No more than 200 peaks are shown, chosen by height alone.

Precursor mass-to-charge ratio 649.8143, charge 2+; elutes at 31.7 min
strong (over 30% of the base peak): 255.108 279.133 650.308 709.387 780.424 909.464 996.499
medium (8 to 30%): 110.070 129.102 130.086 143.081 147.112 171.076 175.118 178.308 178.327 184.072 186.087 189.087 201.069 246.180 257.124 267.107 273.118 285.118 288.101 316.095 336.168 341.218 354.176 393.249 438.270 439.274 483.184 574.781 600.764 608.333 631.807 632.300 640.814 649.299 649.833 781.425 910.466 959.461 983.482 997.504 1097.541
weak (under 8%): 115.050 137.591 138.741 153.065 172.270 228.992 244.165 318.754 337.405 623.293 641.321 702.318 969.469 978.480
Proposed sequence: GGSTSEATTNFVK
Est. probability: 99%
Monoisotopic mass: 1297.6150 Da
Cleavages seen: 10 of 12
Precursor neutral mass: 1297.614 Da
Stretches of unproven order: T9-N10
Marked peaks:
m/z 996.499: y9+
m/z 780.424: y7+
m/z 909.464: y8+
m/z 709.387: y6+
m/z 285.118: b4-H2O+
m/z 147.112: y1+
m/z 997.504: y9+ 13C
m/z 781.425: y7+ 13C
m/z 640.814: precursor-H2O++
m/z 608.333: y5+
m/z 171.076: int ST-H2O
m/z 910.466: y8+ 13C
m/z 129.102: y1-H2O+
m/z 1097.541: y10+
m/z 393.249: y3+
m/z 184.072: b3-H2O+
m/z 246.180: y2+
m/z 189.087: int ST
m/z 130.086: y1-NH3+
m/z 978.480: y9-H2O+
m/z 641.321: precursor-H2O++ 13C
m/z 115.050: b2+

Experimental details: Organisms in this study: Yarrowia lipolytica and Rhodotorula toruloides. Sample conditions: strain: IFO0880; material: cells; method: label-free data-dependent acquisition, Orbitrap Fusion Lumos. Protein digestion was performed with trypsin. Tandem mass spectra were obtained by HCD.